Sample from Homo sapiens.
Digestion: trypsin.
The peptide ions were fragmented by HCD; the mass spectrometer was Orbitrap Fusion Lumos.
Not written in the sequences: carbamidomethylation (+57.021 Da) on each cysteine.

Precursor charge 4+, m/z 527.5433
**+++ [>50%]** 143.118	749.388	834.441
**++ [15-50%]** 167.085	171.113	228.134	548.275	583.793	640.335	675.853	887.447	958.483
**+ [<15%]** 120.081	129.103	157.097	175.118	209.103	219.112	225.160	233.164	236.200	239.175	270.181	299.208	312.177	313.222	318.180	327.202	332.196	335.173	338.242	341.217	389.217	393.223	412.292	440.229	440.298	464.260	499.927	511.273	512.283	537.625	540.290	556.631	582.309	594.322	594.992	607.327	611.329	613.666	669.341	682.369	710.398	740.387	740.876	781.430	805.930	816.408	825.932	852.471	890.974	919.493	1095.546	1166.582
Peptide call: GLVGIGLFALAHAAFSAAQHR [0.99]
Modified residues: none | Chemical formula: C97H151N29O24 | Calculated mass: 2106.1487 Da | Error: -2.2 ppm | Intensity explained: 85% | Cleavages seen: 18 of 20 | Organism: Homo sapiens | Observed mass: 2106.144 Da
Matched peaks: 120.081 [imm F] | 129.103 [int. VG-CO] | 143.118 [a2] | 157.097 [int. VG] | 171.113 [b2] | 175.118 [y1] | 209.103 [int. AH] | 219.112 [int. FA] | 228.134 [int. GIG] | 270.181 [b3] | 299.208 [a4] | 312.177 [y2] | 318.180 [int. GLF] | 327.202 [b4] | 332.196 [int. LFA] | 335.173 [y6 2+] | 341.217 [int. GIGL] | 389.217 [int. GLFA] | 393.223 [int. ALAH] | 499.927 [y14 3+] | 511.273 [y4] | 537.625 [y15 3+] | 548.275 [y10 2+] | 556.631 [y16 3+] | 582.309 [y5] | 583.793 [y11 2+] | 594.322 [y17 3+] | 640.335 [y12 2+] | 669.341 [y6] | 675.853 [y13 2+] | 740.387 [y14-H2O 2+] | 740.876 [y14-NH3 2+] | 749.388 [y14 2+] | 805.930 [y15 2+] | 816.408 [y7] | 825.932 [y16-NH3 2+] | 834.441 [y16 2+] | 887.447 [y8] | 890.974 [y17 2+] | 919.493 [y18 2+] | 958.483 [y9] | 1095.546 [y10] | 1166.582 [y11]